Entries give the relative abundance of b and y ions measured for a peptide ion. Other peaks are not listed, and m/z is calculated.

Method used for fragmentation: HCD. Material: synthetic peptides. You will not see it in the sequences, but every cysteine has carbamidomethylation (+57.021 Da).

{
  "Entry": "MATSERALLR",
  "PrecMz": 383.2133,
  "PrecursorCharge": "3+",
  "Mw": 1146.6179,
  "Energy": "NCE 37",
  "peakList": [[175.119,1000,"y1"],[203.085,60,"b2"],[288.203,380,"y2"],[314.716,230,"y5²⁺"],[379.238,70,"y6²⁺"],[401.287,140,"y3"],[422.754,160,"y7²⁺"],[472.324,400,"y4"],[473.277,370,"y8²⁺"],[508.796,580,"y9²⁺"]]
}

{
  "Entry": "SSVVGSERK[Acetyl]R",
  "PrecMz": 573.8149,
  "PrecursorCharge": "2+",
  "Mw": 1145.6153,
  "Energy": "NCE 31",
  "peakList": [[175.071,220,"b2"],[175.119,660,"y1"],[274.140,1000,"b3"],[345.224,110,"y2"],[373.208,150,"b4"],[437.249,230,"y7²⁺"],[486.783,170,"y8²⁺"],[501.326,210,"y3"],[517.262,190,"b6"],[774.422,550,"y6"],[873.490,150,"y7"],[972.511,230,"b9"]]
}

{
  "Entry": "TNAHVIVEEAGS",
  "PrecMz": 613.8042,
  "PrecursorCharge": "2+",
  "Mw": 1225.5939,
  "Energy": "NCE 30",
  "peakList": [[106.050,300,"y1"],[163.071,630,"y2"],[216.098,580,"b2"],[234.108,190,"y3"],[363.151,90,"y4"],[424.194,160,"b4"],[432.732,210,"b8²⁺"],[492.194,40,"y5"],[497.254,420,"b9²⁺"],[523.262,530,"b5"],[532.772,70,"b10²⁺"],[561.283,30,"b11²⁺"],[636.346,750,"b6"],[735.415,750,"b7"],[864.457,780,"b8"],[993.500,1000,"b9"],[1064.537,460,"b10"],[1121.559,40,"b11"]]
}

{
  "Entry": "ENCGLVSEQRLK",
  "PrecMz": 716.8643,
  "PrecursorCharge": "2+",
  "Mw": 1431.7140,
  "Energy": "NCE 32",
  "peakList": [[147.113,70,"y1"],[244.093,110,"b2"],[260.197,40,"y2"],[404.123,70,"b3"],[416.298,50,"y3"],[430.253,20,"y7²⁺"],[461.145,80,"b4"],[515.306,30,"y9²⁺"],[544.357,280,"y4"],[574.229,80,"b5"],[595.322,200,"y10²⁺"],[652.343,110,"y11²⁺"],[673.399,160,"y5"],[760.431,1000,"y6"],[859.500,800,"y7"],[972.584,160,"y8"],[1029.605,450,"y9"],[1189.636,160,"y10"],[1286.616,20,"b11"]]
}

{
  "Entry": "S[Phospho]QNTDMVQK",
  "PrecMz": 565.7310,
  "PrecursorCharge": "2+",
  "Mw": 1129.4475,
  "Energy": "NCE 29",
  "peakList": [[147.113,340,"y1"],[275.171,260,"y2"],[296.064,70,"b2"],[374.240,170,"y3"],[418.203,20,"y7²⁺"],[482.232,20,"y8²⁺"],[505.280,190,"y4"],[620.307,300,"y5"],[721.355,1000,"y6"],[835.398,790,"y7"]]
}

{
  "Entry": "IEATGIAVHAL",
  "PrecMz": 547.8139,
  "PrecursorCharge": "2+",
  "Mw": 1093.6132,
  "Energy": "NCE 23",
  "peakList": [[203.139,20,"y2"],[243.134,1000,"b2"],[314.171,260,"b3"],[340.198,170,"y3"],[391.232,20,"y8²⁺"],[415.219,110,"b4"],[426.751,40,"y9²⁺"],[439.266,80,"y4"],[446.748,30,"b9²⁺"],[472.240,70,"b5"],[482.267,90,"b10²⁺"],[491.272,40,"y10²⁺"],[510.303,280,"y5"],[585.324,70,"b6"],[623.388,90,"y6"],[656.361,20,"b7"],[680.409,370,"y7"],[755.430,20,"b8"],[781.457,330,"y8"],[852.494,990,"y9"],[892.489,20,"b9"],[963.526,40,"b10"],[981.536,180,"y10"]]
}

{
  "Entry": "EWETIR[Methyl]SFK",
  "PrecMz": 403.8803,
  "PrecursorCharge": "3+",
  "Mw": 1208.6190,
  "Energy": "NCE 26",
  "peakList": [[147.113,110,"y1"],[276.169,70,"y4²⁺"],[294.181,20,"y2"],[316.129,10,"b2"],[332.711,160,"y5²⁺"],[381.213,30,"y3"],[383.235,950,"y6²⁺"],[447.756,1000,"y7²⁺"],[540.795,70,"y8²⁺"],[551.330,60,"y4"],[664.414,60,"y5"],[765.462,40,"y6"],[894.504,10,"y7"]]
}

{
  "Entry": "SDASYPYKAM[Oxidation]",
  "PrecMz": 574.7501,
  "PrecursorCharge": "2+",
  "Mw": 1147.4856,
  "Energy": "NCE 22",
  "peakList": [[166.053,150,"y1"],[203.066,60,"b2"],[237.090,20,"y2"],[274.103,120,"b3"],[313.154,20,"y5²⁺"],[361.135,110,"b4"],[365.185,20,"y3"],[394.686,30,"y6²⁺"],[473.721,30,"y8²⁺"],[524.199,150,"b5"],[528.249,10,"y4"],[625.301,1000,"y5"],[788.365,170,"y6"],[875.397,100,"y7"],[946.434,30,"y8"],[983.447,20,"b9"]]
}

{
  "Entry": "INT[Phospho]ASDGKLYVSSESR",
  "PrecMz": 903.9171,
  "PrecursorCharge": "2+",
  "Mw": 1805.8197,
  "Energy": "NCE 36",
  "peakList": [[175.119,190,"y1"],[228.134,70,"b2"],[262.151,270,"y2"],[409.148,90,"b3"],[478.226,110,"y4"],[565.258,420,"y5"],[664.326,450,"y6"],[699.847,80,"y13²⁺"],[827.389,1000,"y7"],[940.473,960,"y8"],[1068.568,150,"y9"],[1125.590,500,"y10"],[1240.617,320,"y11"],[1327.649,480,"y12"],[1398.686,170,"y13"]]
}

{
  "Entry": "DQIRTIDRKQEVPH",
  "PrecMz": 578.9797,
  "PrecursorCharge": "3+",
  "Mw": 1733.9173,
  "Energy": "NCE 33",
  "peakList": [[156.077,1000,"y1"],[244.093,160,"b2"],[253.130,960,"y2"],[352.198,30,"y3"],[369.201,10,"y6²⁺"],[447.251,160,"y7²⁺"],[499.773,100,"b8²⁺"],[504.765,20,"y8²⁺"],[513.278,30,"b4"],[563.820,40,"b9²⁺"],[611.831,50,"y10²⁺"],[614.326,20,"b5"],[627.849,40,"b10²⁺"],[692.371,920,"b11²⁺"],[727.410,70,"b6"],[741.905,980,"b12²⁺"],[790.431,110,"b13²⁺"],[842.437,160,"b7"]]
}

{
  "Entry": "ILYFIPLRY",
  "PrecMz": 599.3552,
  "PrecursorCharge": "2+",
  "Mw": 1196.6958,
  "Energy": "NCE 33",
  "peakList": [[227.175,380,"b2"],[274.663,10,"y4²⁺"],[331.205,10,"y5²⁺"],[338.182,10,"y2"],[390.239,120,"b3"],[537.307,40,"b4"],[548.319,780,"y4"],[661.403,340,"y5"],[808.472,660,"y6"],[971.535,1000,"y7"],[1084.619,110,"y8"]]
}

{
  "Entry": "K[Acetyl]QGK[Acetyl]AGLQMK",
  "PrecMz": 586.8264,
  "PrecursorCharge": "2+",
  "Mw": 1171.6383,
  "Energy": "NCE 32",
  "peakList": [[147.113,100,"y1"],[278.153,160,"y2"],[299.171,420,"b2"],[356.193,90,"b3"],[406.212,100,"y3"],[501.774,20,"y9²⁺"],[519.296,40,"y4"],[526.298,70,"b4"],[576.317,230,"y5"],[597.336,80,"b5"],[647.354,330,"y6"],[654.357,40,"b6"],[767.441,30,"b7"],[817.460,90,"y7"],[874.482,1000,"y8"],[895.500,30,"b8"],[1002.540,110,"y9"],[1026.540,10,"b9"]]
}

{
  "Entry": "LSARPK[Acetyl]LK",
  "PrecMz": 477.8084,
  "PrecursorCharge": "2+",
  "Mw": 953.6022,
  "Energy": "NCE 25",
  "peakList": [[147.113,800,"y1"],[201.123,150,"b2"],[260.197,160,"y2"],[348.214,330,"b6²⁺"],[377.750,50,"y6²⁺"],[404.756,230,"b7²⁺"],[421.266,420,"y7²⁺"],[428.262,140,"b4"],[430.302,40,"y3"],[527.355,210,"y4"],[695.420,500,"b6"],[754.493,240,"y6"],[808.504,1000,"b7"],[841.525,380,"y7"]]
}

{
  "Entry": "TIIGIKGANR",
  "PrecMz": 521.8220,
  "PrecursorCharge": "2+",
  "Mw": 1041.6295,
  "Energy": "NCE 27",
  "peakList": [[175.119,70,"y1"],[215.139,440,"b2"],[273.161,10,"y5²⁺"],[328.223,60,"b3"],[358.214,170,"y7²⁺"],[360.199,20,"y3"],[385.245,180,"b4"],[414.756,1000,"y8²⁺"],[417.220,270,"y4"],[471.298,60,"y9²⁺"],[498.329,50,"b5"],[545.315,330,"y5"],[658.399,80,"y6"],[715.421,600,"y7"],[754.482,10,"b8"],[828.505,570,"y8"],[868.525,20,"b9"]]
}